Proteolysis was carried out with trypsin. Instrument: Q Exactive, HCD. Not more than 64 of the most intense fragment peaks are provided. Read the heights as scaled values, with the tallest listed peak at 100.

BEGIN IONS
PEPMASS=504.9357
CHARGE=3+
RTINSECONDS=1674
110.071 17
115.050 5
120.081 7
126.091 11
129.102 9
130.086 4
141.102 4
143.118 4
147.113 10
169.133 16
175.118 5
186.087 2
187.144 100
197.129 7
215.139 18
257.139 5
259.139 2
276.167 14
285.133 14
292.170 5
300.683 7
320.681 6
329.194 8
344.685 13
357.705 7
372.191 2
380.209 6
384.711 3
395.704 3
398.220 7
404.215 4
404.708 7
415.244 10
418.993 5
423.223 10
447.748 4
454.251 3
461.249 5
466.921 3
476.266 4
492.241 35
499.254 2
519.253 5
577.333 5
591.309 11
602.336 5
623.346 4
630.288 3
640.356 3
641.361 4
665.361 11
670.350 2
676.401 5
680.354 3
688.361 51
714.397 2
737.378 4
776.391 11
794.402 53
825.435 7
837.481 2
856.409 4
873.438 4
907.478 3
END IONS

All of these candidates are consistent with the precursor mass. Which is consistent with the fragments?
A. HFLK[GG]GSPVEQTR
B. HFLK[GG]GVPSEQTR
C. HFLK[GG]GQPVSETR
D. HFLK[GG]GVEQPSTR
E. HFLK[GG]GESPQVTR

Answer: C, HFLK[GG]GQPVSETR.

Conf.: 99%
Annotation: 110.071: immonium H, 120.081: immonium F, 175.118: y_1, 257.139: a_2, 259.139: y_2-NH3, 276.167: y_2, 285.133: b_2, 320.681: b_4++, 344.685: y_6++, 380.209: b_3-H2O, 398.220: b_3, 404.215: b_6-H2O++, 404.708: b_6-NH3++, 492.241: y_4, 499.254: parent-NH3+++, 591.309: y_5, 640.356: b_4, 670.350: y_6-H2O, 680.354: b_5-NH3, 688.361: y_6, 825.435: b_6, 856.409: y_8-NH3, 873.438: y_8